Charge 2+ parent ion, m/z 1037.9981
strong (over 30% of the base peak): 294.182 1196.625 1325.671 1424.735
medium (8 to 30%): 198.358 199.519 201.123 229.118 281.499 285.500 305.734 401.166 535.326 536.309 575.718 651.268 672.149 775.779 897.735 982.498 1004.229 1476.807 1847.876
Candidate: VEGDSYVETLDSMIELFK
Confidence in the match: fairly high
Modifications: none; Molecular formula: C92H143N19O33S; Monoisotopic mass: 2073.9816 Da; Mass error: +0.0 ppm; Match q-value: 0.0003; Source protein: Mediator of RNA polymerase II transcription subunit 1 (MED1, Q12321); Location: 2-19; Neutral mass: 2073.982 Da
Interpreted peaks: {"294.182": "y2", "536.309": "y4", "982.498": "y8", "1196.625": "y10", "1325.671": "y11", "1424.735": "y12", "229.118": "b2", "401.166": "b4", "651.268": "b6", "201.123": "a2"}

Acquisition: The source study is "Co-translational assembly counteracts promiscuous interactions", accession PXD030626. The sample was obtained from Saccharomyces cerevisiae. The sample: material: affinity pull-down eluate. The proteins underwent trypsin digestion. Analysis was carried out on Orbitrap Fusion Lumos. Fragment m/z values are singly charged equivalents where a charge could be assigned, and as recorded otherwise.